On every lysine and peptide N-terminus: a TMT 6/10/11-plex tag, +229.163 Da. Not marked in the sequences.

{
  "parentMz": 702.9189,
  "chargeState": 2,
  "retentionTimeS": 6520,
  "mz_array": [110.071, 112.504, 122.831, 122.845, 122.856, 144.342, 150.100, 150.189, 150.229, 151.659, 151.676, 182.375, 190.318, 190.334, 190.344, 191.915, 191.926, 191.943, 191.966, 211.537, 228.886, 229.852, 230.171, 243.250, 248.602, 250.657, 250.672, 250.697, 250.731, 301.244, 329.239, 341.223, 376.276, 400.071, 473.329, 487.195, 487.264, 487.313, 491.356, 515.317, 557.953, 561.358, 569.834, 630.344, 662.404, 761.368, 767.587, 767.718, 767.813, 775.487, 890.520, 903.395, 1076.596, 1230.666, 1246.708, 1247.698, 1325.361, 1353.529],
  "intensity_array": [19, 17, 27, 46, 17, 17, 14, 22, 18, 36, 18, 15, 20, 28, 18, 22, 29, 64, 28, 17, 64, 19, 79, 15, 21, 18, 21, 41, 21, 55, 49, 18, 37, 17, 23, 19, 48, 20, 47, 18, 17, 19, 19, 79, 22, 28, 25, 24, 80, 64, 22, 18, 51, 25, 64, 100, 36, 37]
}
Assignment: VWDLTNAK (0.99)
Elemental formula: C59[13C]8H107N13[15N]2O17; Explained intensity: 26%; Bond coverage: 6 of 7; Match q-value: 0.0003; Order not fixed by the main ion series: N6-A7
Marked peaks: 230.171 = whole tag, 301.244 = a_1, 329.239 = b_1, 376.276 = y_1, 515.317 = b_2, 561.358 = y_3, 630.344 = b_3, 662.404 = y_4, 775.487 = y_5, 890.520 = y_6, 1076.596 = y_7

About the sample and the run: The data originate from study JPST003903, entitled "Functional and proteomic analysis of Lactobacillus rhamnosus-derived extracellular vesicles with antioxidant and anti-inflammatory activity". The sample was taken from Lacticaseibacillus rhamnosus. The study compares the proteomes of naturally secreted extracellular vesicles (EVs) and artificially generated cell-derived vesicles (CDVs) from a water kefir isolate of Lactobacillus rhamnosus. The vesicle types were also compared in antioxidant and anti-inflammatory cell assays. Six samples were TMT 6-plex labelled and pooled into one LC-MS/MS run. Sample conditions: strain: BS-Pro-8 (KCTC 15876BP); material: bacterial vesicles (extracellular vesicles and cell-derived vesicles, pooled); method: TMT 6-plex, nano-LC C18, Orbitrap Exploris 480; tmt channels: extracellular vesicles and cell-derived vesicles. Protein cleavage by trypsin. Acquired with HCD fragmentation.